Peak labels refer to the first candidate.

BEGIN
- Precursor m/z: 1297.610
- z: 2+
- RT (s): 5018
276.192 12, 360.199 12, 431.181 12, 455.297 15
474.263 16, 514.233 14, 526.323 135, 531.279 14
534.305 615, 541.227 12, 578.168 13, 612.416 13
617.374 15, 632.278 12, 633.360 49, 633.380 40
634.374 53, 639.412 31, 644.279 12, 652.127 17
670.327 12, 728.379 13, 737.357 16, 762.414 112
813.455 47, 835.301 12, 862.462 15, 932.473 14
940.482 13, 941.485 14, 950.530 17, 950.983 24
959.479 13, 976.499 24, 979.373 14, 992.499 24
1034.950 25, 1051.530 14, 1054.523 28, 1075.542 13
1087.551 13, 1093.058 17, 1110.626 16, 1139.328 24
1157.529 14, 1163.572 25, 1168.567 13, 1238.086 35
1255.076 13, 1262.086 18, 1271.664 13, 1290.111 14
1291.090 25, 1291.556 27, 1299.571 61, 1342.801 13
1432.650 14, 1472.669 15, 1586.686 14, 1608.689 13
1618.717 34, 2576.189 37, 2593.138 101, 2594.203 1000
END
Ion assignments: 526.32 = b5; 534.31 = y4; 578.17 = C(+71.04)C(+71.04)ND internal; 633.38 = y5; 639.41 = b6; 762.41 = y6; 813.46 = b7; 959.48 = y8-NH3; 976.50 = y8; 1034.95 = y17++; 1087.55 = y9-H2O; 1262.09 = y21++; 1432.65 = b12; 1618.72 = b14; 2594.20 = precursor
Best hit: ALVLELC(+71.04)C(+71.04)NDESGEDVEVPYVR (confidence 0.90)
Modifications: propionamide on C7 and propionamide on C8
Formula: C110H176N28O40S2
Calculated mass: 2593.2040 Da
Explained intensity: 68%
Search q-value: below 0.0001
Protein: Ubiquitin-like modifier-activating enzyme 1 (UBA1, P22314)
Position in protein: 1033-1054
Species: Homo sapiens
Neutral mass: 2593.205 Da
Stretches of unproven order: L2-E5, C8-S12, G13-E14, D15-V16, P19-R22

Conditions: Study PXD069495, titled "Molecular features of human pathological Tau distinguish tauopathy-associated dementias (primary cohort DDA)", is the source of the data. Source organism: Homo sapiens. The sample: material: cerebral cortex; clinical group: chronic traumatic encephalopathy; extract: sarkosyl-insoluble fraction. Protein digestion was performed with trypsin. Instrument of acquisition: timsTOF Pro.